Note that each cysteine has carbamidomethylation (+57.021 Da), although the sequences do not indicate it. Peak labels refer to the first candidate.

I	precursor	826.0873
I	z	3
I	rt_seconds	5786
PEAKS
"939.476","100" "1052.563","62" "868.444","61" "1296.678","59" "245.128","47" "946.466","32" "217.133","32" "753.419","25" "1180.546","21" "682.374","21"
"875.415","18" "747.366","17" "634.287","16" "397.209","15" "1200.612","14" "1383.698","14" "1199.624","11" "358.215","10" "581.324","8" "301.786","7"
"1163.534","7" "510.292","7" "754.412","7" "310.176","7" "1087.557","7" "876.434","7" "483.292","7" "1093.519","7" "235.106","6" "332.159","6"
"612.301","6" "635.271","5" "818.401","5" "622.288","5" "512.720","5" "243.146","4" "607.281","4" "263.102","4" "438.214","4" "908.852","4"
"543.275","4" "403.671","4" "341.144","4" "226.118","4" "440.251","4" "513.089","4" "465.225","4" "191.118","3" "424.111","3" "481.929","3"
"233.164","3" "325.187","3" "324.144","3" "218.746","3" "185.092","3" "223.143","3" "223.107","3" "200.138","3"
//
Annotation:
310.176: y2 +YK
397.209: y3 +S
510.292: y4 +L
581.324: y5 +A
682.374: y6 +T
753.419: y7 +A
868.444: y8 +D
939.476: y9 +A
1052.563: y10 +I
1199.624: y11 +F
1296.678: y12 +P
1383.698: y13 +S
243.146: b2 +NK
634.287: b5 +EDF
747.366: b6 +L
875.415: b7 +Q
438.214: b7++
946.466: b8 +A
1093.519: b9 +F
1180.546: b10 +S
226.118: b2-NH3
235.106: b4-H2O++
465.225: b8-NH3++
1163.534: b10-NH3
185.092: int. SP
217.133: int. PF-CO
245.128: int. PF
263.102: int. DF
332.159: int. FSP
358.215: int. PFI
Plausible peptides:
* NKEDFLQAFSPFIADATALSYK, near certain
Mods: none | Calculated mass: 2475.2322 Da | Precursor mass error: +3.2 ppm | Measured neutral mass: 2475.240 Da | Order taken from the database: N1-K2, E3-F5, Y21-K22

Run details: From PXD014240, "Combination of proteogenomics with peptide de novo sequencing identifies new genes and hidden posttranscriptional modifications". This one is from Sordaria macrospora. Recorded for this sample: strain: R19027 (wild type); genotype: wild type; genome: PRJNA391581; material: mycelium; time: 7 days; medium: BMM liquid medium; method: trypsin digestion, pH 8. Enzyme: trypsin.